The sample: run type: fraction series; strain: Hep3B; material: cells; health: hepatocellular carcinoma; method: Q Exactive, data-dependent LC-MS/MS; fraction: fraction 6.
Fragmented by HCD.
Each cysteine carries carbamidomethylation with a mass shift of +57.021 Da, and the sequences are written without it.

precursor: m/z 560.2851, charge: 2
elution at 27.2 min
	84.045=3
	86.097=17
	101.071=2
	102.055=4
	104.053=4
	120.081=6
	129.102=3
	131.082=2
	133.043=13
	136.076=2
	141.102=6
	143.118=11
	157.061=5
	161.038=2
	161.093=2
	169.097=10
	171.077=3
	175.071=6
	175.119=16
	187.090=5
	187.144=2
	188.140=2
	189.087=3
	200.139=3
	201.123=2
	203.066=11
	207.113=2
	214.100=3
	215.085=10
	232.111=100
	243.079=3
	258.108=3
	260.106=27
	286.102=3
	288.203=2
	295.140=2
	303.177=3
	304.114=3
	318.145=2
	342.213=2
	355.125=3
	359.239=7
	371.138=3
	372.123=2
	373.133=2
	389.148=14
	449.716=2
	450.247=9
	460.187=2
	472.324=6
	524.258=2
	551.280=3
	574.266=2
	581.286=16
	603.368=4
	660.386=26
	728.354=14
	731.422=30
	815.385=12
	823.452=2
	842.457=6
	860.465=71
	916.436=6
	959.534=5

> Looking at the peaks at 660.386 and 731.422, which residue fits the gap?
A gap of 71.036 fits alanine (A), residue mass 71.037.

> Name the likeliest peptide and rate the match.
CVEAGMIALR 0.99

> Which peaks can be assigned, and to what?
175.119: y1; 288.203: y2; 359.239: y3; 472.324: y4; 603.368: y5; 660.386: y6; 731.422: y7; 860.465: y8; 959.534: y9; 260.106: b2; 389.148: b3; 460.187: b4; 342.213: y3-17; 842.457: y8-18; 371.138: b3-18; 133.043: a1; 232.111: a2; 551.280: parent-18^2; 258.108: int EAG; 84.045: immonium E-18; 86.097: immonium L/I; 102.055: immonium E; 104.053: immonium M

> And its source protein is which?
26S proteasome regulatory subunit 6A (PSMC3, P17980), residues 400 to 409.